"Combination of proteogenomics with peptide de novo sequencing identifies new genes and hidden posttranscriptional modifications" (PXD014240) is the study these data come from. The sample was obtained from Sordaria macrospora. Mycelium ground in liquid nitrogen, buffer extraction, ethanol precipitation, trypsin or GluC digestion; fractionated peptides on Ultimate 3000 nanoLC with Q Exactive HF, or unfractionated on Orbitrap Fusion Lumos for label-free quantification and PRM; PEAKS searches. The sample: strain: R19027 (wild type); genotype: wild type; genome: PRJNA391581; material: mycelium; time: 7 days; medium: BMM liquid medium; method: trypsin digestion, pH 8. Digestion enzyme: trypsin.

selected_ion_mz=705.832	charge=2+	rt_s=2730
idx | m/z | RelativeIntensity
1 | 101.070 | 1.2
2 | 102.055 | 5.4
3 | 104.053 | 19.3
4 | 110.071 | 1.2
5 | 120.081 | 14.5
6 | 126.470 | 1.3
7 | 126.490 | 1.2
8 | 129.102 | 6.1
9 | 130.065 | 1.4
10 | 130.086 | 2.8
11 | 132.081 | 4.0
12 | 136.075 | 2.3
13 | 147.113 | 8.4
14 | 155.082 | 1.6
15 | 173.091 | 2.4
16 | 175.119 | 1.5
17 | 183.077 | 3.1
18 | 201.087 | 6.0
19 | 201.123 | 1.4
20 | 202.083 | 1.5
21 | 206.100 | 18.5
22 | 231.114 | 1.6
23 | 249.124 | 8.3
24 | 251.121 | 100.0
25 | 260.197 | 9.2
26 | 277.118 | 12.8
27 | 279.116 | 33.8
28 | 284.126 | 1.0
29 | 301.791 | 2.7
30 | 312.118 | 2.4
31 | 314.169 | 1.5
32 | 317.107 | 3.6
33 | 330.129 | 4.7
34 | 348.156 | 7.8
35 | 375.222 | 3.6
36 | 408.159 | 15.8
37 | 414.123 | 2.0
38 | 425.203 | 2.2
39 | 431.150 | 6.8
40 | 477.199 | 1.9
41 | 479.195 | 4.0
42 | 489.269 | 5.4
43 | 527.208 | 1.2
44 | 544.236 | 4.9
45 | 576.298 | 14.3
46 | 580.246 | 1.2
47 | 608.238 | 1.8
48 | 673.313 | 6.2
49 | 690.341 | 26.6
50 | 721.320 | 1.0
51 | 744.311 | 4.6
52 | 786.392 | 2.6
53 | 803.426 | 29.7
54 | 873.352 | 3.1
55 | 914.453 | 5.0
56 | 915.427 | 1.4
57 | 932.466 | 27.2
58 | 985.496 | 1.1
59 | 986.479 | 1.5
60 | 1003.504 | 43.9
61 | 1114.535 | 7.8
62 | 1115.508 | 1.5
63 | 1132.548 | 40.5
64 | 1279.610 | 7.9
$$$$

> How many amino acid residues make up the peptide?
Peptide length = 12 residues.

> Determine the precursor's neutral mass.
(m/z − 1.00728) × 2 = 1409.649 Da.

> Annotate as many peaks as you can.
147.113 → y(1)
260.197 → y(2)
375.222 → y(3)
489.269 → y(4)
576.298 → y(5)
690.341 → y(6)
803.426 → y(7)
932.466 → y(8)
1003.504 → y(9)
1132.548 → y(10)
1279.610 → y(11)
279.116 → b(2)
408.159 → b(3)
479.195 → b(4)
608.238 → b(5)
721.320 → b(6)
129.102 → y(1)-H2O
130.086 → y(1)-NH3
673.313 → y(6)-NH3
786.392 → y(7)-NH3
914.453 → y(8)-H2O
985.496 → y(9)-H2O
986.479 → y(9)-NH3
1114.535 → y(10)-H2O
251.121 → a(2)
580.246 → a(5)
173.091 → internal EA-CO
183.077 → internal EA-H2O
201.087 → internal EA
202.083 → internal NS
249.124 → internal FE-CO
277.118 → internal FE
312.118 → internal EAE-H2O
314.169 → internal AEL
317.107 → internal SND
330.129 → internal EAE
348.156 → internal FEA
431.150 → internal NSND
477.199 → internal FEAE
102.055 → immonium E
104.053 → immonium M
120.081 → immonium F

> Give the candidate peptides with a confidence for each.
MFEAELNSNDIK
P(correct): 99%
Competing matches: nothing close

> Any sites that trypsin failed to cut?
The peptide contains none.

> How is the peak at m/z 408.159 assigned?
m/z 408.159 is due to b(3), that is, the first 3 residues (MFE), charge 1+.